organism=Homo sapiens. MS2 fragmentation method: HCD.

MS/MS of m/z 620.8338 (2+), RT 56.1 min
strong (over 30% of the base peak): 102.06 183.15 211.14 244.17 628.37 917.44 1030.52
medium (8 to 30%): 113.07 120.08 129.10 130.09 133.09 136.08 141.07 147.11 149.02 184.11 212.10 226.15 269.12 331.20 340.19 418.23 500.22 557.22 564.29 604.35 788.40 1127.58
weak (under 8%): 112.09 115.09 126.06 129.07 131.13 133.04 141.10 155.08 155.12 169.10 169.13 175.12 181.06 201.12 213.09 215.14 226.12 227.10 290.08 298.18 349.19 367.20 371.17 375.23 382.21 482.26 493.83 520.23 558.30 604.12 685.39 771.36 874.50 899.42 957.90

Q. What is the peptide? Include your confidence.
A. IPLEC[+57.0215]PLSSPK (confident, 99%)

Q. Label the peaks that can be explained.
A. [(183.15, "a2"), (211.14, "b2"), (917.44, "y8"), (244.17, "y2"), (628.37, "y6"), (102.06, "imm. E"), (1030.52, "y9"), (788.40, "y7"), (129.10, "y1-H2O"), (564.29, "y10^2"), (500.22, "internal-PLEC[+57.0215]"), (418.23, "y4"), (147.11, "y1"), (226.15, "y2-H2O"), (331.20, "y3"), (340.19, "internal-PLE"), (1127.58, "y10"), (130.09, "y1-NH3"), (371.17, "internal-C[+57.0215]PL"), (133.04, "imm. C(cam)"), (298.18, "internal-PLS"), (482.26, "internal-PLSSP"), (290.08, "internal-EC[+57.0215]"), (201.12, "internal-LS")]

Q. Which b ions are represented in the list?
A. b2.